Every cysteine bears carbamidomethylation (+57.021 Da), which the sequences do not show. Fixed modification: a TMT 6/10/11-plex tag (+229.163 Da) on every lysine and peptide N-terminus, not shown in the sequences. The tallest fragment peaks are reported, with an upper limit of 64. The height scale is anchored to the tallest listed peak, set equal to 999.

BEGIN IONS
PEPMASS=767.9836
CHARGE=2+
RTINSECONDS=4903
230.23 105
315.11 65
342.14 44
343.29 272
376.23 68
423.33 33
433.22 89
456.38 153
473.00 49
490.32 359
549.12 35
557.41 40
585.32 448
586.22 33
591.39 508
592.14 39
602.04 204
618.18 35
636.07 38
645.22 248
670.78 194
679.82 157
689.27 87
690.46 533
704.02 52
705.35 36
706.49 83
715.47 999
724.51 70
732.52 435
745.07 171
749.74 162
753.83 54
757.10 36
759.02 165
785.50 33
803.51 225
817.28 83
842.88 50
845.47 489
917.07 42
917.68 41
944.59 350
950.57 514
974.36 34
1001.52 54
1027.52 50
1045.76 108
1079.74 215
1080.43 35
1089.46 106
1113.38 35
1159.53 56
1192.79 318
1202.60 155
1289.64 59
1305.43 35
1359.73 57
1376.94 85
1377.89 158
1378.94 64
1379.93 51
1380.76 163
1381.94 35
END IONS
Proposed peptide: ILEFIVTGGK
Chance of being right: 0.99
Mods: only the fixed ones | Theoretical neutral mass: 1533.9536 Da | Bond coverage: 9 of 9 | Protein match: Large neutral amino acids transporter small subunit 3 (Slc43a1, Q8BSM7) | Residues: 328-337 | Species: Mus musculus | Measured neutral mass: 1533.953 Da | Order not fixed by the main ion series: none
Peak assignments: 690.46 is y5; 950.57 is y7; 591.39 is y4; 845.47 is b5; 585.32 is b3; 732.52 is b4; 490.32 is y3; 944.59 is b6; 1192.79 is y9; 343.29 is b1; 803.51 is y6; 1079.74 is y8; 759.02 is parent-18^2; 456.38 is b2; 1045.76 is b7; 433.22 is y2; 376.23 is y1; 557.41 is a3; 785.50 is y6-18; 586.22 is b3 13C

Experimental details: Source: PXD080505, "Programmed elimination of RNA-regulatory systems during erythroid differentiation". Organisms in this study: Homo sapiens and Mus musculus. Digested with trypsin. Precursors were fragmented using CID. Fragment tolerance: 0.5 m/z.